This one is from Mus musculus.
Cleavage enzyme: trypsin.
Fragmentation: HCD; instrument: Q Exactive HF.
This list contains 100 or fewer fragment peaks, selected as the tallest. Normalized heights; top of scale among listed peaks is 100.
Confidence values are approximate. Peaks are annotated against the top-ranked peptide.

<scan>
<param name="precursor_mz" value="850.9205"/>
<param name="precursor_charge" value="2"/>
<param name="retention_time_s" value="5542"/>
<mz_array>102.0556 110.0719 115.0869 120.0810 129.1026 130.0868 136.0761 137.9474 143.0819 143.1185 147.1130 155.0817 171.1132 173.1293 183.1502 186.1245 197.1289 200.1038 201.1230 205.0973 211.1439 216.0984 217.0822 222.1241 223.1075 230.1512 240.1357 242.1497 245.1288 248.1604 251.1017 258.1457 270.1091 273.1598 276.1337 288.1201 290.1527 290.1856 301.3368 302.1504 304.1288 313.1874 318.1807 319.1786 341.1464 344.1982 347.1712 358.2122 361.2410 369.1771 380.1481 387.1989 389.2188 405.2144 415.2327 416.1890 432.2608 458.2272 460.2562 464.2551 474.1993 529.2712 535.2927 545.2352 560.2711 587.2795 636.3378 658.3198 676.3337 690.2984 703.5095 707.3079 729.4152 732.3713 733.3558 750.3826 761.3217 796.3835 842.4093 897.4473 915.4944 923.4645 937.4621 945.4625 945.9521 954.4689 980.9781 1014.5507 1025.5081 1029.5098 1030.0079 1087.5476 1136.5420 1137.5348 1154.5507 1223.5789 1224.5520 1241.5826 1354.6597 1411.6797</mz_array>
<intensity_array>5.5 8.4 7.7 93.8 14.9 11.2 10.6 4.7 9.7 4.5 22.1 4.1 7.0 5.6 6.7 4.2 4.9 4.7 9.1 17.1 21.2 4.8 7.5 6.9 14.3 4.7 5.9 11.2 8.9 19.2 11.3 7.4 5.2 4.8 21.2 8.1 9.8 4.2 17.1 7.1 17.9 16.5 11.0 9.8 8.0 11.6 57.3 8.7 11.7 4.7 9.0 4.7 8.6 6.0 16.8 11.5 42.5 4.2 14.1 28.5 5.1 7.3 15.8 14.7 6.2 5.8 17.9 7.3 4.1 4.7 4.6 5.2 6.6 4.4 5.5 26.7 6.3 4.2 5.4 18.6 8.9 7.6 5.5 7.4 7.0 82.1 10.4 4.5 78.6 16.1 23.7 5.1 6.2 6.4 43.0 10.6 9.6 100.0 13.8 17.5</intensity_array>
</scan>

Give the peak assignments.
147.1130 -> y1 +K, 248.1604 -> y2 +T, 361.2410 -> y3 +L, 464.2551 -> y4 +C, 535.2927 -> y5 +A, 636.3378 -> y6 +T, 750.3826 -> y7 +N, 897.4473 -> y8 +F, 954.4689 -> y9 +G, 1025.5081 -> y10 +A, 1154.5507 -> y11 +E, 1241.5826 -> y12 +S, 1354.6597 -> y13 +L, 1411.6797 -> y14 +G, 143.0819 -> b2 +AA, 290.1527 -> b3 +F, 347.1712 -> b4 +G, 460.2562 -> b5 +L, 676.3337 -> b7 +SE, 129.1026 -> y1-H2O, 130.0868 -> y1-NH3, 230.1512 -> y2-H2O, 732.3713 -> y7-H2O, 733.3558 -> y7-NH3, 1136.5420 -> y11-H2O, 1137.5348 -> y11-NH3, 1223.5789 -> y12-H2O, 1224.5520 -> y12-NH3, 529.2712 -> b6-H2O, 658.3198 -> b7-H2O, 115.0869 -> a2, 319.1786 -> a4, 432.2608 -> a5, 842.4093 -> parent-NH3^2, 143.1185 -> int GL-CO, 171.1132 -> int GL, 173.1293 -> int LS-CO, 201.1230 -> int LS, 205.0973 -> int FG, 216.0984 -> int NT, 217.0822 -> int SE, 240.1357 -> int GLS-H2O, 258.1457 -> int GLS, 270.1091 -> int SEA-H2O, 276.1337 -> int AFG, 288.1201 -> int SEA, 318.1807 -> int FGL, 389.2188 -> int AFGL, 405.2144 -> int FGLS, 102.0556 -> imm E, 120.0810 -> imm F

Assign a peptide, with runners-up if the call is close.
AAFGLSEAGFNTACLTK [confident, 99%]